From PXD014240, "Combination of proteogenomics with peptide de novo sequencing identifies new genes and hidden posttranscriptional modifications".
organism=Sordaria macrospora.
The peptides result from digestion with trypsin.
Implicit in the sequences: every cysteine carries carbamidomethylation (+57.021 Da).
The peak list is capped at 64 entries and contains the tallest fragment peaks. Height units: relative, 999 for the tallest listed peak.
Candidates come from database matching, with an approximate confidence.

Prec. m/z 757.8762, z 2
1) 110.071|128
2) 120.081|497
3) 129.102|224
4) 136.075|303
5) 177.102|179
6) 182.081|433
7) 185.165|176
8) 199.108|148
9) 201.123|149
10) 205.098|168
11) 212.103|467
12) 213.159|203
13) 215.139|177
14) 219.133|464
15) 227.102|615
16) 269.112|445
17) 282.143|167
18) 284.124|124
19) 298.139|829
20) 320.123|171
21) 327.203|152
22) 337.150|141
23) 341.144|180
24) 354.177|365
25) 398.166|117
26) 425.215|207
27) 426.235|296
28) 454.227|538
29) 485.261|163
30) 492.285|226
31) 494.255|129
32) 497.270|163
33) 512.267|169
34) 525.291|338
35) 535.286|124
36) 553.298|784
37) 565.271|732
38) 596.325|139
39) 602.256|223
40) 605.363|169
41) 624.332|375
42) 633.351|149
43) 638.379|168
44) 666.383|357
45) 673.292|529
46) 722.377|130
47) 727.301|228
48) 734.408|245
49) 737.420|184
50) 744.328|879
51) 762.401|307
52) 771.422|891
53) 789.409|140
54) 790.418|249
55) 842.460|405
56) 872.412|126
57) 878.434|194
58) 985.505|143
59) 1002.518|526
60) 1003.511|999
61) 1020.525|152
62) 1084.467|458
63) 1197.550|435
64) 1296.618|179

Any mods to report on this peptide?
Nope.

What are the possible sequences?
GFDPNAAAPEGGLVLS
Confidence in the match: 99%

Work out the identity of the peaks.
Imm-F: 120.081
a2: 177.102
y2-H2O: 201.123
b2: 205.098
y2: 219.133
int. PEG: 284.124
int. APE: 298.139
b3: 320.123
int. GGLV: 327.203
int. PEGG: 341.144
int. PNAA: 354.177
int. DPNA: 398.166
int. PNAAA: 425.215
int. PEGGL: 454.227
int. PEGGLV: 553.298
b6: 602.256
b7: 673.292
b8-NH3: 727.301
b8: 744.328
y8: 771.422
y9: 842.460
b12: 1084.467
b13: 1197.550
b14: 1296.618

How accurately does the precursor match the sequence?
From the calculated m/z, 757.8779, an error of -2.3 ppm follows.